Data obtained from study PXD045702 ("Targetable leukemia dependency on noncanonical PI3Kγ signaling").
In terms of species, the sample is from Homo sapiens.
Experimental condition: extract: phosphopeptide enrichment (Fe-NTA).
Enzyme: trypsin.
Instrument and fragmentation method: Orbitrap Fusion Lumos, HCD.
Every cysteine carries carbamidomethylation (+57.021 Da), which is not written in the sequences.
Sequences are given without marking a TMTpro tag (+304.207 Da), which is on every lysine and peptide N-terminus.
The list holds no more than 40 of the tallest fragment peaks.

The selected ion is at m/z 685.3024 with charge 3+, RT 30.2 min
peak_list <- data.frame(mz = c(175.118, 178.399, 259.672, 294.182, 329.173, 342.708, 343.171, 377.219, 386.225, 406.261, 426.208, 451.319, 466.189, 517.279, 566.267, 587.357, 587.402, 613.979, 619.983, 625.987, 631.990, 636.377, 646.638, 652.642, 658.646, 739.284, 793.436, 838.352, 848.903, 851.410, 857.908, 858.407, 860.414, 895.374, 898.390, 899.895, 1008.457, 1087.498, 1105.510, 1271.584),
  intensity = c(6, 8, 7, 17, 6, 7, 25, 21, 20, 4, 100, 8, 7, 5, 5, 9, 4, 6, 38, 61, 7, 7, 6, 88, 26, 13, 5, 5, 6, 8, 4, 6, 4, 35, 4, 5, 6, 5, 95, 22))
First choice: GRS(+79.97)PS(+79.97)PIGVGSEMCR (99%)
Modified residues: phosphorylation on S3 and phosphorylation on S5; Elemental formula: C71[13C]7H135N23[15N]2O31P2S2; Precursor error: +0.3 ppm; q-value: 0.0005; Protein match: Microtubule cross-linking factor 1 (MTCL1, Q9Y4B5); Residues: 1810-1824; Species: Homo sapiens; Neutral mass: 2052.885 Da; Order not shown by the fragments: G1-R2, P4-S5, G10-E12, M13-C14
Peak annotations: 175.12: y1, 259.67: b2(2+), 294.18: b3-H3PO4(2+), 342.71: b4-H3PO4(2+), 343.17: b3(2+), 426.21: b5-H3PO4(2+), 466.19: y3, 587.36: b3-H3PO4, 652.64: prec-H3PO4(3+), 739.28: y6, 838.35: y7, 851.41: b5-H3PO4, 895.37: y8, 1008.46: y9, 1087.50: y10-H2O, 1105.51: y10, 1271.58: y12-H3PO4